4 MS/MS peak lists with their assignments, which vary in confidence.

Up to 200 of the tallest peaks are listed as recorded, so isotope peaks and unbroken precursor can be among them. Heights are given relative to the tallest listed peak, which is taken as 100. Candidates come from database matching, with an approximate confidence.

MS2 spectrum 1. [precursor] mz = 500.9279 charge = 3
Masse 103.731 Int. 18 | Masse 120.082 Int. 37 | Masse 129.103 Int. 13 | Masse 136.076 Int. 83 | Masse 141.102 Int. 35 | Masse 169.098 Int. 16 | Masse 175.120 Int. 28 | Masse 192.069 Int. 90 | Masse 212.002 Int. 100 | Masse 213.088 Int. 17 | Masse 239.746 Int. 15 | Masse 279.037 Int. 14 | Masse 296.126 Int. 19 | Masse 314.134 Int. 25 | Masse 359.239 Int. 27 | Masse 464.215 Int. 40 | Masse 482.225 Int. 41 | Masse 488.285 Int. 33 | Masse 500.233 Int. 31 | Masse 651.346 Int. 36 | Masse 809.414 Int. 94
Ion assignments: 175.120 (y1+ +R) | 359.239 (y3+ +LA) | 488.285 (y4+ +E) | 651.346 (y5+ +Y) | 809.414 (y7+ +SA) | 169.098 (b2+ +PA) | 482.225 (b5+ +PDT) | 464.215 (b5-H2O+) | 141.102 (a2+) | 213.088 (PD internal) | 296.126 (PDT-H2O internal) | 314.134 (PDT internal) | 136.076 (imm. Y)
Putative IDs: {"PAPDTPLSAYELAR": 0.99}
Taxon: Bacillus subtilis

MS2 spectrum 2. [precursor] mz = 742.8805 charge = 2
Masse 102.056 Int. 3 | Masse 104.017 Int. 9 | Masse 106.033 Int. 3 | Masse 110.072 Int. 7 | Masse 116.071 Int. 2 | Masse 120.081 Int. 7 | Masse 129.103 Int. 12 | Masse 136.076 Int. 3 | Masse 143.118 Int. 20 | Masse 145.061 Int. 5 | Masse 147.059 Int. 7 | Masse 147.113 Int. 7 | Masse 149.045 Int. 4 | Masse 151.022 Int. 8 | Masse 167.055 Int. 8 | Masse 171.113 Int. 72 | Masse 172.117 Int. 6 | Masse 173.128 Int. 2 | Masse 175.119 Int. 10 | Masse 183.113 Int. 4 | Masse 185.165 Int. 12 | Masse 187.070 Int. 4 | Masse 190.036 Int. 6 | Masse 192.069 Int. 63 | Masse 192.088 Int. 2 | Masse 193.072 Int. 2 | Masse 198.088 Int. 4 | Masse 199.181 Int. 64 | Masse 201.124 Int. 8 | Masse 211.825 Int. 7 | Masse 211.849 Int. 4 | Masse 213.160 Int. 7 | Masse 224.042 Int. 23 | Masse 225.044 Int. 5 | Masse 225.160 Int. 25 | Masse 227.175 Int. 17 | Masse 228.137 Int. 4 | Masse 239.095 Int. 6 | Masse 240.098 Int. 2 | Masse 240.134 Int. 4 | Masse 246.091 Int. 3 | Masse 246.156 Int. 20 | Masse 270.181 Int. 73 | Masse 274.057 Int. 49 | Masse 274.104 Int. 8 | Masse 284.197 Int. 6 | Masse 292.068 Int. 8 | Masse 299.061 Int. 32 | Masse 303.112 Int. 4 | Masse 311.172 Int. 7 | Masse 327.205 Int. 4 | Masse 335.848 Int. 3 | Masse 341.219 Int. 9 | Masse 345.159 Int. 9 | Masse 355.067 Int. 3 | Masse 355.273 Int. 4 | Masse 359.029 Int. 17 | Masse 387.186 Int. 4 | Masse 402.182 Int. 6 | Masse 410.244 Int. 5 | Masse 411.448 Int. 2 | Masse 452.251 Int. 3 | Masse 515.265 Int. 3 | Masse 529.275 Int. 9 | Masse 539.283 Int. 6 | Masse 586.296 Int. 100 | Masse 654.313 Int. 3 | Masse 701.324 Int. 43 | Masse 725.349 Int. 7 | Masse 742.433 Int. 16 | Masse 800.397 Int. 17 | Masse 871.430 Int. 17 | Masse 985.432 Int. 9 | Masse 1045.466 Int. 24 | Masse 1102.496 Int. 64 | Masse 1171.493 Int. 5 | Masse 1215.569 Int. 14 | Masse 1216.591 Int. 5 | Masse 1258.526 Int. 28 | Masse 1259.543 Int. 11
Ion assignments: 175.119 (y1+ +R) | 246.156 (y2+ +A) | 529.275 (y5+ +PGE) | 586.296 (y6+ +G) | 701.324 (y7+ +N[+0.9840]) | 800.397 (y8+ +V) | 871.430 (y9+ +A) | 1045.466 (y10+ +C[+71.0371]) | 1102.496 (y11+ +G) | 1215.569 (y12+ +L) | 171.113 (b2+ +VA) | 270.181 (b3+ +V) | 143.118 (a2+) | 185.165 (VL-CO internal) | 187.070 (GE internal) | 213.160 (VL internal) | 246.091 (C[+71.0371]A internal) | 284.197 (AVL internal) | 303.112 (GC[+71.0371]A internal) | 341.219 (AVLG internal) | 345.159 (LGC[+71.0371] internal) | 402.182 (GC[+71.0371]AV internal) | 102.056 (imm. E) | 172.117 (b2+ 13C)
Putative IDs: {"VAVLGC[+71.0371]AVN[+0.9840]GPGEAR": 0.90}
Taxon: Bacillus subtilis

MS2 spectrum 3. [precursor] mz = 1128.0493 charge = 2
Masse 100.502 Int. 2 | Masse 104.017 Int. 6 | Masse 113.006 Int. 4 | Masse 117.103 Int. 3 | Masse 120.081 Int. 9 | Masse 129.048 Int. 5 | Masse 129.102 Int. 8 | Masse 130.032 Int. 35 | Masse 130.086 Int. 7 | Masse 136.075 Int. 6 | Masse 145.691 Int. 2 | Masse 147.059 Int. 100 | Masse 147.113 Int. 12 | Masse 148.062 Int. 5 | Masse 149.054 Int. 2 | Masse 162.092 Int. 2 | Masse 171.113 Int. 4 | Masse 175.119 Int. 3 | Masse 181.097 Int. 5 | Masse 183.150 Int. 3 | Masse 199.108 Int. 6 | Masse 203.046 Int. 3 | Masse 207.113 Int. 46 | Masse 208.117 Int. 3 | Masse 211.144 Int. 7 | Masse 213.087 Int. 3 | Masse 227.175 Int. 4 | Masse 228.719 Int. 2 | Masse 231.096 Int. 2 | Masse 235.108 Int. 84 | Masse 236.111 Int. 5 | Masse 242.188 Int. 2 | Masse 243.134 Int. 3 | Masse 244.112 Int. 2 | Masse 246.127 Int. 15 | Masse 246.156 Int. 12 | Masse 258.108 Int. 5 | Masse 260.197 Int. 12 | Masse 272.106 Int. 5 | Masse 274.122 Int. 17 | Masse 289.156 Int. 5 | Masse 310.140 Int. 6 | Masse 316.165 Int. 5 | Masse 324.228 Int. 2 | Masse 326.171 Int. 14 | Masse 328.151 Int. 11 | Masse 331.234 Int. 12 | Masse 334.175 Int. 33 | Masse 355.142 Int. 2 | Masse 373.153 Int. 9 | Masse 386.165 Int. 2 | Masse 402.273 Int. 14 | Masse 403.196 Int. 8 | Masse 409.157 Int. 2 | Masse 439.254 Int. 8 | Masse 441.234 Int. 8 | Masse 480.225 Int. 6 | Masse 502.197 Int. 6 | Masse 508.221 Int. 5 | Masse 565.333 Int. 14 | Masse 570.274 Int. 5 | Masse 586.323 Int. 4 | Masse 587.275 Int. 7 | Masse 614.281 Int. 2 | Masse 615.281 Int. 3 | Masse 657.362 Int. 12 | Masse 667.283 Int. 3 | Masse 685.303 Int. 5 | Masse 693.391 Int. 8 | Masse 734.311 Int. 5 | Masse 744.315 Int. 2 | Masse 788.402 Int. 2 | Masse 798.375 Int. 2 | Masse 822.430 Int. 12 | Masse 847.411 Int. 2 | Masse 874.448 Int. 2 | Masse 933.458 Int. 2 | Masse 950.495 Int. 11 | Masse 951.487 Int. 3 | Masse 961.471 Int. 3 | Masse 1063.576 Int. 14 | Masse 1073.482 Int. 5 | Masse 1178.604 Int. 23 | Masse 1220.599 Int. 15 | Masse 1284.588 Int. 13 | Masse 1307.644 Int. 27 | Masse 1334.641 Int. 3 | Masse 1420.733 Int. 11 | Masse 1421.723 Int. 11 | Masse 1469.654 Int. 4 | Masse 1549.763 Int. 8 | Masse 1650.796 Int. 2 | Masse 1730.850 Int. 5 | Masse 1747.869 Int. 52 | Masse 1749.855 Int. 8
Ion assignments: 147.113 (y1+ +K) | 260.197 (y2+ +L) | 331.234 (y3+ +A) | 402.273 (y4+ +A) | 565.333 (y5+ +Y) | 693.391 (y6+ +Q) | 822.430 (y7+ +E) | 950.495 (y8+ +Q) | 1063.576 (y9+ +L) | 1178.604 (y10+ +D) | 1307.644 (y11+ +E) | 1420.733 (y12+ +L) | 1549.763 (y13+ +E) | 1650.796 (y14+ +T) | 1747.869 (y15+ +P) | 874.448 (y15++) | 961.471 (y16++ +C[+71.0371]) | 235.108 (b2+ +SF) | 334.175 (b3+ +V) | 508.221 (b4+ +C[+71.0371]) | 129.102 (y1-H2O+) | 130.086 (y1-NH3+) | 242.188 (y2-H2O+) | 933.458 (y8-NH3+) | 1730.850 (y15-NH3+) | 316.165 (b3-H2O+) | 207.113 (a2+) | 480.225 (a4+) | 171.113 (PT-CO internal) | 181.097 (PT-H2O internal) | 199.108 (PT internal) | 213.087 (TE-H2O internal) | 231.096 (TE internal) | 243.134 (EL internal) | 244.112 (C[+71.0371]P-CO internal) | 246.127 (VC[+71.0371]-CO internal) | 258.108 (QE internal) | 272.106 (C[+71.0371]P internal) | 274.122 (VC[+71.0371] internal) | 310.140 (PTE-H2O internal) | 328.151 (PTE internal) | 355.142 (C[+71.0371]PT-H2O internal) | 373.153 (C[+71.0371]PT internal) | 386.165 (QEQ internal) | 441.234 (PTEL internal) | 502.197 (C[+71.0371]PTE internal) | 570.274 (PTELE internal) | 685.303 (PTELED internal) | 120.081 (imm. F) | 136.075 (imm. Y) | 208.117 (a2+ 13C) | 236.111 (b2+ 13C)
Putative IDs: {"SFVC[+71.0371]PTELEDLQEQYAALK": 0.90}
Taxon: Bacillus subtilis

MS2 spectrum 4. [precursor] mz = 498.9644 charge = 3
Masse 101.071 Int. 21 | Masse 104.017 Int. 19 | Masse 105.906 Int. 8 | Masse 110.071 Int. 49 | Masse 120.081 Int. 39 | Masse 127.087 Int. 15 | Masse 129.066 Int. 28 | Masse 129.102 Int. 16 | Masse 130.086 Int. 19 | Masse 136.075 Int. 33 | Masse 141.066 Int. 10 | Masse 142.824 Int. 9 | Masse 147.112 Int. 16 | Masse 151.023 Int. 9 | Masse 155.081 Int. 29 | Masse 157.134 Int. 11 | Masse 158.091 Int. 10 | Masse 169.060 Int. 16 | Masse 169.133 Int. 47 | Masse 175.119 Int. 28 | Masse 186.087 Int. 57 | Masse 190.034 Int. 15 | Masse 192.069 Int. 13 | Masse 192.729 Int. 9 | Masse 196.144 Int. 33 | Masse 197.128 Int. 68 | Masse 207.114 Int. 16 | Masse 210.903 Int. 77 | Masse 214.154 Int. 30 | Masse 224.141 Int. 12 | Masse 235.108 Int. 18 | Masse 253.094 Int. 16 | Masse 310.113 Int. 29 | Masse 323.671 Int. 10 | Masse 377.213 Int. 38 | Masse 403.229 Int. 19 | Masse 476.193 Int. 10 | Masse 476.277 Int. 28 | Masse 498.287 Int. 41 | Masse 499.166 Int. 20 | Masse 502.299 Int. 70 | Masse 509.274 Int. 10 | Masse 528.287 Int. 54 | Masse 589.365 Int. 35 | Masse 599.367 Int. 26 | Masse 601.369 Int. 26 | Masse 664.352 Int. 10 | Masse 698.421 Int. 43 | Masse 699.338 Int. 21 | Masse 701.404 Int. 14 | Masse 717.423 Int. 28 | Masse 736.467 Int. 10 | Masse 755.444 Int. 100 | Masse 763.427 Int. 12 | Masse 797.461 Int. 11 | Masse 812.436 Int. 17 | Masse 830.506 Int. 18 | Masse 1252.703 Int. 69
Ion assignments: no assignments
Putative IDs: no reliable match

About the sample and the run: Biological source: Bacillus subtilis subsp. subtilis str. 168. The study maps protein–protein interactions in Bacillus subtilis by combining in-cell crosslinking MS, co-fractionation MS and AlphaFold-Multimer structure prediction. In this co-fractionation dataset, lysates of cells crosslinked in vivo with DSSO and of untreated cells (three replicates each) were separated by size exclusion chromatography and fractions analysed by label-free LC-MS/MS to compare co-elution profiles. Digestion of the proteins employed trypsin. The experiment used Q Exactive as its mass spectrometer.